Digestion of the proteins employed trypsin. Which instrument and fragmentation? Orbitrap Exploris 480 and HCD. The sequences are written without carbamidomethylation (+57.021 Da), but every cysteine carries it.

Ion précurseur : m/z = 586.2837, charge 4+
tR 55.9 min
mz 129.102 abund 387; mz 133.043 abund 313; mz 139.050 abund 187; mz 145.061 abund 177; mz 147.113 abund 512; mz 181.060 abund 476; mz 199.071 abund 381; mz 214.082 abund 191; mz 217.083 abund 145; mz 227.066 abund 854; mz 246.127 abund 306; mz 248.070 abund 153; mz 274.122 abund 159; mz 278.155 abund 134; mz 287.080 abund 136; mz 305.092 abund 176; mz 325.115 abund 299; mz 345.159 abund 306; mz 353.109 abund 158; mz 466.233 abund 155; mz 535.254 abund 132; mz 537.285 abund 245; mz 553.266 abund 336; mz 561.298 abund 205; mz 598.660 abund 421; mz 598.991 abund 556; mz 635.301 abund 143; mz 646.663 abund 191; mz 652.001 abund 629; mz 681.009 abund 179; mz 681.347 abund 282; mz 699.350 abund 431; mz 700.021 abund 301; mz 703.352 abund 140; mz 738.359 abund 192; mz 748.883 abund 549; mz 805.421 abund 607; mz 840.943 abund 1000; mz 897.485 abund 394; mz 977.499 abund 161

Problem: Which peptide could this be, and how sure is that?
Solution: EDGSCLALVKRTPSSGMSSTMK
Estimated probability: 0.99

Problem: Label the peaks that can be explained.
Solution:
| m/z | ion |
|---|---|
| 129.102 | y1-H2O |
| 133.043 | imm C(cam) |
| 145.061 | internal GS |
| 147.113 | y1 |
| 217.083 | a2 |
| 227.066 | b2-H2O |
| 246.127 | internal CL-CO |
| 248.070 | internal SC |
| 274.122 | internal CL |
| 278.155 | y2 |
| 287.080 | internal GSC-H2O |
| 305.092 | internal GSC |
| 345.159 | internal CLA |
| 466.233 | y4 |
| 535.254 | y5-H2O |
| 537.285 | y15^3 |
| 553.266 | y5 |
| 598.660 | y17^3 |
| 598.991 | y17^3 isotope |
| 635.301 | y12^2 |
| 652.001 | y18^3 |
| 681.009 | y19^3 |
| 681.347 | y19^3 isotope |
| 699.350 | y13^2 |
| 700.021 | y20^3 |
| 738.359 | y21^3 |
| 748.883 | y14^2 |
| 805.421 | y15^2 |
| 840.943 | y16^2 |
| 897.485 | y17^2 |
| 977.499 | y18^2 |